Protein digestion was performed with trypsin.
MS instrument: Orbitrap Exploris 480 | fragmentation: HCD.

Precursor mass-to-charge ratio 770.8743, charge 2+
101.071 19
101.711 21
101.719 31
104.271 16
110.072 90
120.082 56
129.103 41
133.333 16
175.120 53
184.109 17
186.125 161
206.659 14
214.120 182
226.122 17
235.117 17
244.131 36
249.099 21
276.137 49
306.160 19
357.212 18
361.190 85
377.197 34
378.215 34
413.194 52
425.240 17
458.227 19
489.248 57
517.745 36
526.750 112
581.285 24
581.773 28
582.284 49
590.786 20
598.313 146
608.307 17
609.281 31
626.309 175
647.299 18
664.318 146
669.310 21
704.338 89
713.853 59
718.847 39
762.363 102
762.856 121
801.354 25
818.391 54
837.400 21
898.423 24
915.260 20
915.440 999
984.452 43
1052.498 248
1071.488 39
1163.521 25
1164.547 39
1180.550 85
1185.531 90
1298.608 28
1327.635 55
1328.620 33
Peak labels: [(175.120, "y(1) +R"), (306.160, "y(2) +M"), (377.197, "y(3) +A"), (704.338, "y(6) +PTE"), (818.391, "y(7) +N"), (915.440, "y(8) +P"), (458.227, "y(8)++"), (1052.498, "y(9) +H"), (526.750, "y(9)++"), (1180.550, "y(10) +Q"), (590.786, "y(10)++"), (1327.635, "y(11) +F"), (664.318, "y(11)++"), (713.853, "y(12)++ +V"), (214.120, "b(2) +NV"), (361.190, "b(3) +F"), (489.248, "b(4) +Q"), (626.309, "b(5) +H"), (837.400, "b(7) +PN"), (1164.547, "b(10) +PTE"), (801.354, "y(7)-NH3"), (898.423, "y(8)-NH3"), (517.745, "y(9)-H2O++"), (1163.521, "y(10)-NH3"), (581.773, "y(10)-H2O++"), (608.307, "b(5)-H2O"), (609.281, "b(5)-NH3"), (186.125, "a(2)"), (598.313, "a(5)"), (762.363, "precursor-NH3++"), (276.137, "internal FQ"), (413.194, "internal FQH"), (101.071, "immonium Q"), (110.072, "immonium H"), (120.082, "immonium F")]
Leading candidate: NVFQHPNPTEAMR
How sure: 99%
PTMs: none | Elemental formula: C66H101N21O20S | Theoretical neutral mass: 1539.7252 Da | Intensity explained: 80% | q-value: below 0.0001